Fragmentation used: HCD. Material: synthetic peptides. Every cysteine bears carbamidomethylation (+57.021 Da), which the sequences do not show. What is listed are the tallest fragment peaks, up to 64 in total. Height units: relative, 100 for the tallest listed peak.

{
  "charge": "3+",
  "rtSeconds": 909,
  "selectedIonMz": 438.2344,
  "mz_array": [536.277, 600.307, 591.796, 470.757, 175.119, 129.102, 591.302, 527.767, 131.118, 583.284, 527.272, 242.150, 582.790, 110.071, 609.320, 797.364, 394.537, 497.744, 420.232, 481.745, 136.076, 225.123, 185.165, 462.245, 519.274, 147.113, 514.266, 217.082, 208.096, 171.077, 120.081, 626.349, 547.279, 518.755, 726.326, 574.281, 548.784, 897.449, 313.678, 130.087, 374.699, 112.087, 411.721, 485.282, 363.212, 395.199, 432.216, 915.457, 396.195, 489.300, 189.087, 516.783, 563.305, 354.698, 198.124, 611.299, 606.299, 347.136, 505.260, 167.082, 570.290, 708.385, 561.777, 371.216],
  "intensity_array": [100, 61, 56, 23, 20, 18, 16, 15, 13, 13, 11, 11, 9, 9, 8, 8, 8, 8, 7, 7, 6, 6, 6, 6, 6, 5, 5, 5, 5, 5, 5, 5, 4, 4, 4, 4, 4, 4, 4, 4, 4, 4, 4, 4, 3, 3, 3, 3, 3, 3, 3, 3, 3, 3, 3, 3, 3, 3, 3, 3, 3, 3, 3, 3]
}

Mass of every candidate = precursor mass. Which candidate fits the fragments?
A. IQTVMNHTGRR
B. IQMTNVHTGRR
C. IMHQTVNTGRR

It is B, IQMTNVHTGRR. Matched b and y ions: 6 for A, 9 for B and 3 for C.

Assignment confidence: 99%
Peak identities:
immonium H	110.071
immonium R-NH3	112.087
y1+	175.119
b2-NH3+	225.123
b2+	242.150
y5++	313.678
internal-MTN	347.136
y6-NH3++	354.698
y6++	363.212
y3-NH3+	371.216
y7-NH3++	411.721
y7++	420.232
y8-NH3++	462.245
y8++	470.757
y9-H2O++	527.272
y9-NH3++	527.767
y9++	536.277
y10-H2O++	591.302
y10-NH3++	591.796
y10++	600.307
y5-NH3+	609.320
y5+	626.349
y6-NH3+	708.385